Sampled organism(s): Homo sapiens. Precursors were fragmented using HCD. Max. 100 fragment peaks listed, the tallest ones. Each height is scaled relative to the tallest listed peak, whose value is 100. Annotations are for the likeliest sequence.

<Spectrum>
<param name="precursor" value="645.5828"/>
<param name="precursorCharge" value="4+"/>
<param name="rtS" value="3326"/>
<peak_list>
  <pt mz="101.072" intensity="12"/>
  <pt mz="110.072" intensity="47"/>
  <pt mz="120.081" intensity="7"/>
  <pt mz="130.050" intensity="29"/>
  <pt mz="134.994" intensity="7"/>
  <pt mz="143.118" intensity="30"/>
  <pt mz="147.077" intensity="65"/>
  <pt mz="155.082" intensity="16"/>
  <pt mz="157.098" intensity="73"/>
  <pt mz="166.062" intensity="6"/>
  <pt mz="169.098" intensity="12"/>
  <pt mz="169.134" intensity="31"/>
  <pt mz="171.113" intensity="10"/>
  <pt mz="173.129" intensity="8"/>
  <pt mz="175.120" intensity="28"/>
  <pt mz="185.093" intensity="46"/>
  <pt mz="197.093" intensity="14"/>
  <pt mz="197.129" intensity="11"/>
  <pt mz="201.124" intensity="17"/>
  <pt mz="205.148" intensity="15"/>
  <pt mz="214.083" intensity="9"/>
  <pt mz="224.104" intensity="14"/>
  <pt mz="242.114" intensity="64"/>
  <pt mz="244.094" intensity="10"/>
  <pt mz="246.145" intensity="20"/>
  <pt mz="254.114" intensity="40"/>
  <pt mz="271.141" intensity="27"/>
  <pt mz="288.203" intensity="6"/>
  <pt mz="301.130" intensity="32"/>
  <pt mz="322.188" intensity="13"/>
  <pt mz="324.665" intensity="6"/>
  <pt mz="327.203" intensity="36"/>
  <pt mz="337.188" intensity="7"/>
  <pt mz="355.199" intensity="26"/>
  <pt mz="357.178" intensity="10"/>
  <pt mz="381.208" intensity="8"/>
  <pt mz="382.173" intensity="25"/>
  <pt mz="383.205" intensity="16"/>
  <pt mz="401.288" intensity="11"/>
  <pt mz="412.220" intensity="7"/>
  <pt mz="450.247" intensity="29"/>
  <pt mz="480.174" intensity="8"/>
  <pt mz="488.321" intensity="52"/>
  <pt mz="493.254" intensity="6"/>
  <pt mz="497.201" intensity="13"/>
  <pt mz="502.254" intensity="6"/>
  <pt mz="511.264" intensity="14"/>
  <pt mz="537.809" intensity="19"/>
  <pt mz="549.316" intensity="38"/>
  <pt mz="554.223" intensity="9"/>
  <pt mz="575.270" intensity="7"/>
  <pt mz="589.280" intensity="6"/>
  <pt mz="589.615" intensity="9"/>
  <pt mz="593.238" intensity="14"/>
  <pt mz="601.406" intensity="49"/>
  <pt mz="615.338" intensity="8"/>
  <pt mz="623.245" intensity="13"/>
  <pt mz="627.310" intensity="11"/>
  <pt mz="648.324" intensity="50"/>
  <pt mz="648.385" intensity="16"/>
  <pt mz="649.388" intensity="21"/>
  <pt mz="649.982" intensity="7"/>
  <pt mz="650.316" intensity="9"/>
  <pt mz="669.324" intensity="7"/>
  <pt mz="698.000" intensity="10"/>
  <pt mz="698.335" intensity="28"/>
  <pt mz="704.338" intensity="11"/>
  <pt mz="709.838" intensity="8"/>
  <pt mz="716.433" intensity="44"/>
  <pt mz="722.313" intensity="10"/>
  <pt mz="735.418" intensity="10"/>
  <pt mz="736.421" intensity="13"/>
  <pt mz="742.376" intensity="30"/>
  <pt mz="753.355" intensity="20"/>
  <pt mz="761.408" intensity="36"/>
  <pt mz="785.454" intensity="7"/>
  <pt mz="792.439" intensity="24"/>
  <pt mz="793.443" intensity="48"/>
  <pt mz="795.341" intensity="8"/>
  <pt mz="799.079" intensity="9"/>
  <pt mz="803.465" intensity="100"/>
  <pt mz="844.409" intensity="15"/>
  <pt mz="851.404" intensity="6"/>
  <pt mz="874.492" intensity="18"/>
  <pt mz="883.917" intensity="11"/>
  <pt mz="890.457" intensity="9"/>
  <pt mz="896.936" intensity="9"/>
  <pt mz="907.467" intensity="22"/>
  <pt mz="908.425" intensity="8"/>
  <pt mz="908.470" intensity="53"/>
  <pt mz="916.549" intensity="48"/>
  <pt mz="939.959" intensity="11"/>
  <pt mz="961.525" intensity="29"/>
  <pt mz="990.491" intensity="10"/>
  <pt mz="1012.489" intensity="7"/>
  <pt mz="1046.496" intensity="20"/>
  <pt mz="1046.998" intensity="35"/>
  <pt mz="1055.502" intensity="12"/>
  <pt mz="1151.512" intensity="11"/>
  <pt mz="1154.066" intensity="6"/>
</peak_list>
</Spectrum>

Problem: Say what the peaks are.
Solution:
101.072	Q immonium
110.072	H immonium
130.050	y1-NH3+
147.077	y1+
157.098	a2+
185.093	b2+
224.104	b3-H2O+
242.114	b3+
244.094	internal GGE
246.145	y2+
324.665	y5++
327.203	a4+
337.188	b4-H2O+
355.199	b4+
357.178	internal IQD
381.208	y6++
383.205	y3+
412.220	b5+
493.254	y4-H2O+
502.254	internal HQHV
511.264	y4+
537.809	y9++
575.270	b14++
648.324	y5+
742.376	y22+++
753.355	b17++
761.408	y6+
799.079	y24+++
844.409	b19-H2O++
874.492	y7+
961.525	y8+

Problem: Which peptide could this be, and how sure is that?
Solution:
1. SPGLGGGEGGSHGVIQDLSILHQHVQ: very strong

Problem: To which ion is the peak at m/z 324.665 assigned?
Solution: Peak at m/z 324.665, assigned y5++: the last 5 residues (HQHVQ), charge 2+.

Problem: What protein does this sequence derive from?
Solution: Zinc finger protein 281 (ZNF281, Q9Y2X9), residues 160 to 185.